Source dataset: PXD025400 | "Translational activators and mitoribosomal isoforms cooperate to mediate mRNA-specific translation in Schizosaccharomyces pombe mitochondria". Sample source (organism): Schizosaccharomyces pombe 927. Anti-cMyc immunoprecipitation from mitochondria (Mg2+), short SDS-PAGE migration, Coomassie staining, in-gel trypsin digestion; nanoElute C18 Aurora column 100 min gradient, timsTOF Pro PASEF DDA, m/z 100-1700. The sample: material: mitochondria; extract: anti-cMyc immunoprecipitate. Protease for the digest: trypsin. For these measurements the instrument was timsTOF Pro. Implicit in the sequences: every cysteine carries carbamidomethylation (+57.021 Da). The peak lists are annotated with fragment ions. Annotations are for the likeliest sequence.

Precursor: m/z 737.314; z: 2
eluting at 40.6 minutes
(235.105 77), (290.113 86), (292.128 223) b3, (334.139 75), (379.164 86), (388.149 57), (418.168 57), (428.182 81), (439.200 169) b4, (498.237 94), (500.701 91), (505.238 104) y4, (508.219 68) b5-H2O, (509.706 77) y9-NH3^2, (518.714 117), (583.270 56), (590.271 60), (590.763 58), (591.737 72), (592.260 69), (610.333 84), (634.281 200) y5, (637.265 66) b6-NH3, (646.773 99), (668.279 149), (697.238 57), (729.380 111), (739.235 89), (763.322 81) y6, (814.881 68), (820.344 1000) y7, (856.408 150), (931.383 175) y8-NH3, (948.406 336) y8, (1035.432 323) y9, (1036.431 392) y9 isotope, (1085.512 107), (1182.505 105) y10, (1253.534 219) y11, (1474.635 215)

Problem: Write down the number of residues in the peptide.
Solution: 13 amino acid residues.

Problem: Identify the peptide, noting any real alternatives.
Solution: GYAFSQGEEDQSR [99%]